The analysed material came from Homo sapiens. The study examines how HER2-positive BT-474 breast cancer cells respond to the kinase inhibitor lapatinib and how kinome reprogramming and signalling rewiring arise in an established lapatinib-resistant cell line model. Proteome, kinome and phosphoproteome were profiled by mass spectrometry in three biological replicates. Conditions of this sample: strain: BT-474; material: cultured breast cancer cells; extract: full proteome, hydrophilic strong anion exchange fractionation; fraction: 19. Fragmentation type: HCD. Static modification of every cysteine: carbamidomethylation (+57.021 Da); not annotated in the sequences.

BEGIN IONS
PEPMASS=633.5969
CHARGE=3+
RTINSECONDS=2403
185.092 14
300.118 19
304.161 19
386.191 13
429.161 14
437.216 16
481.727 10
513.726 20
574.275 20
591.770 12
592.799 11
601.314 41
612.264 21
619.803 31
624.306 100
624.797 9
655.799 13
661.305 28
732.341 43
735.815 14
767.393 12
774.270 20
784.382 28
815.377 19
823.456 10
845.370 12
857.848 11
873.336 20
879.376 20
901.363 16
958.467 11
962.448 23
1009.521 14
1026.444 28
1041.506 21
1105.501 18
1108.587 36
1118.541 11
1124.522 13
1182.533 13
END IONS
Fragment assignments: 437.216 is y3 | 574.275 is y4 | 661.305 is y5 | 732.341 is y6 | 879.376 is y7 | 1026.444 is y8 | 513.726 is y8^2+ | 1182.533 is y10 | 591.770 is y10^2+ | 655.799 is y12^2+ | 735.815 is y13^2+ | 857.848 is y15^2+ | 901.363 is y16^2+ | 185.092 is b2 | 300.118 is b3 | 429.161 is b4 | 774.270 is b8 | 873.336 is b9 | 815.377 is y7-CH4SO | 962.448 is y8-CH4SO | 481.727 is y8-CH4SO^2+ | 1118.541 is y10-CH4SO | 612.264 is precursor-CH4SO^3+
Match: PSDECGAGVFM(+15.99)ASHFDR [confident, 99%]
Monoisotopic mass: 1897.7723 Da | Bonds covered: 13 of 16 | From protein: Ubiquitin-ribosomal protein eS31 fusion protein (RPS27A, P62979) | Location: 122-138 | Protein's organism: Homo sapiens | Measured neutral mass: 1897.769 Da | Residues whose order the peaks leave open: G6-A7, F15-R17